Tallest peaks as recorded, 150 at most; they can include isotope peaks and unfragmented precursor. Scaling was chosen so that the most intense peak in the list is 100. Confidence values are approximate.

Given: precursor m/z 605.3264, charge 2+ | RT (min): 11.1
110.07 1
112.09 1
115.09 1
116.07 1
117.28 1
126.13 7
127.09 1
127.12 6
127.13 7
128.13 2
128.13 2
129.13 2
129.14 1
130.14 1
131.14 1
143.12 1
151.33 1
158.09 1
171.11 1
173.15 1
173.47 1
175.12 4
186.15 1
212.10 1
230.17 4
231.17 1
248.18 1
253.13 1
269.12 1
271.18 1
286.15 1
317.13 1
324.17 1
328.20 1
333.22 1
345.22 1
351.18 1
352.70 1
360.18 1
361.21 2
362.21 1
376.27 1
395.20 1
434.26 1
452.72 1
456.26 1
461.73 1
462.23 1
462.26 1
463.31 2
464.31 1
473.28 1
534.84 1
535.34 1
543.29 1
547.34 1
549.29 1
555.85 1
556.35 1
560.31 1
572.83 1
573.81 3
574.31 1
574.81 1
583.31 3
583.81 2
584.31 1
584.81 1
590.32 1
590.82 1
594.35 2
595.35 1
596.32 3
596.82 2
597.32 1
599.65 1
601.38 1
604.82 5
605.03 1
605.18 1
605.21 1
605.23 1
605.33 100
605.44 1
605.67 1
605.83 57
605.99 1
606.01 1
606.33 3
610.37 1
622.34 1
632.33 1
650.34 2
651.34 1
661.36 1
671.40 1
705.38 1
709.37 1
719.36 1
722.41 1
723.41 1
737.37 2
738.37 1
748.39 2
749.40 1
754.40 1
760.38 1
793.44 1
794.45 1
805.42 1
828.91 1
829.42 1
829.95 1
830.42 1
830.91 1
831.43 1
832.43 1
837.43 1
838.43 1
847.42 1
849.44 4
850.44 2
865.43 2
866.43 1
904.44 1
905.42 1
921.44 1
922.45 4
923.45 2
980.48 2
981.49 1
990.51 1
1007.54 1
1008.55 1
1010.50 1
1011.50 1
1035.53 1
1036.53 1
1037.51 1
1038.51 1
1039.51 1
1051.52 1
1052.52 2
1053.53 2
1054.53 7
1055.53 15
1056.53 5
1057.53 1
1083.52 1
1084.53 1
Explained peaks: [(175.12, "y1"), (345.22, "y3"), (473.28, "y4"), (560.31, "y5"), (661.36, "y6"), (748.39, "y7"), (849.44, "y8"), (361.21, "b1"), (462.26, "b2"), (549.29, "b3"), (650.34, "b4"), (737.37, "b5"), (865.43, "b6"), (922.45, "b7"), (1035.53, "b8"), (158.09, "y1-NH3"), (271.18, "y2-NH3"), (328.20, "y3-NH3"), (456.26, "y4-NH3"), (543.29, "y5-NH3"), (632.33, "b4-H2O"), (719.36, "b5-H2O"), (847.42, "b6-H2O"), (904.44, "b7-H2O"), (905.42, "b7-NH3"), (333.22, "a1"), (434.26, "a2"), (622.34, "a4"), (709.37, "a5"), (837.43, "a6"), (1007.54, "a8"), (596.32, "prec-H2O++"), (605.33, "prec++"), (112.09, "imm R-NH3"), (230.17, "tag ion"), (126.13, "reporter ion"), (127.12, "reporter ion"), (127.13, "reporter ion"), (128.13, "reporter ion"), (128.13, "reporter ion"), (129.13, "reporter ion"), (129.14, "reporter ion"), (130.14, "reporter ion"), (131.14, "reporter ion"), (231.17, "tag ion 13C"), (362.21, "b1 13C"), (596.82, "prec-H2O++ 13C"), (597.32, "prec-H2O++ 13C2"), (605.83, "prec++ 13C"), (606.33, "prec++ 13C2"), (651.34, "b4 13C"), (738.37, "b5 13C"), (749.40, "y7 13C"), (838.43, "a6 13C"), (850.44, "y8 13C"), (866.43, "b6 13C"), (923.45, "b7 13C"), (1008.55, "a8 13C"), (1036.53, "b8 13C")]
Putative peptide: [+229.1629]-MTSTSQGLR 0.99
Mods: a TMT 6/10/11-plex tag on the N-terminus
Chemical formula: C46[13C]4H89N14[15N]O17S
Theoretical neutral mass: 1208.6386 Da
Precursor mass error: -0.3 ppm
Protein: Secreted protein (CTHT_0071970, G0SFS7)
Residues: 72-80
Protein's organism: Chaetomium thermophilum
Order not shown by the fragments: none

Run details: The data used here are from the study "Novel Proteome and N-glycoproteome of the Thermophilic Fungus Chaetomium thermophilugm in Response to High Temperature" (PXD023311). The sample originates from Thermochaetoides thermophila. The sample: strain: CGMCC 3.17990; material: mycelium; medium: CCM medium; time: 3 days growth; temperature: 30, 50 and 55 °C mixed in one TMT set; fraction: 17. Proteolysis: trypsin. Instrument used: Q Exactive Plus. Fragmentation used: HCD.